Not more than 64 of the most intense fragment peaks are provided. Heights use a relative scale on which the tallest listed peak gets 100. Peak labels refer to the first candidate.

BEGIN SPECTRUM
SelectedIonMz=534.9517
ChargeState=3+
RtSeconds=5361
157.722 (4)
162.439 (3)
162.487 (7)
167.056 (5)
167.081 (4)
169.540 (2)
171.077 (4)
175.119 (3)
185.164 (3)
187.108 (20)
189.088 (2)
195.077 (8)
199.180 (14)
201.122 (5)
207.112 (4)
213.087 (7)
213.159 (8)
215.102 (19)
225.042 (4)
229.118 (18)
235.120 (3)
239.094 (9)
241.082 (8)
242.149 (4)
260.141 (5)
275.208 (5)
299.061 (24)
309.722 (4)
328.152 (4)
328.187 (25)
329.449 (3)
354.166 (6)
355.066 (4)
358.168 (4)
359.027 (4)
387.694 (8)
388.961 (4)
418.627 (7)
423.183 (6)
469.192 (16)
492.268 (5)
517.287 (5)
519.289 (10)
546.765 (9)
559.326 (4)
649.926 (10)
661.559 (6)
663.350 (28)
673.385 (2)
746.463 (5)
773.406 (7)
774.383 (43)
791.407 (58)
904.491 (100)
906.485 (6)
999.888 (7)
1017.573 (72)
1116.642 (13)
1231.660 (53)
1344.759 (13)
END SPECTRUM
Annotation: 275.208 y2, 663.350 y5, 791.407 y6, 904.491 y7, 1017.573 y8, 1116.642 y9, 1231.660 y10, 1344.759 y11, 774.383 y6-NH3, 387.694 y6-NH3(2+), 241.082 b2-H2O, 354.166 b3-H2O, 469.192 b4-H2O, 185.164 int. VL-CO, 187.108 int. DV-CO, 201.122 int. LD-CO, 213.159 int. VL, 215.102 int. DV, 229.118 int. LD, 242.149 int. IQ, 260.141 int. MK, 328.187 int. LDV
First choice: EELDVLIQEQMKK (secure, 99%)
Formula: C69H119N17O24S
Protein: Beta-adducin isoform X1 (add2, A0A6P6MW59)
Protein positions: 54-66

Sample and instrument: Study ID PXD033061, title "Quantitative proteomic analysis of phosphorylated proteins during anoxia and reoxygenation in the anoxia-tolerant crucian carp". Species sampled: Carassius carassius. Experimental condition: material: brain; extract: phosphopeptides (TiO2 enrichment). The protease used was trypsin. The mass spectrometer was Q Exactive.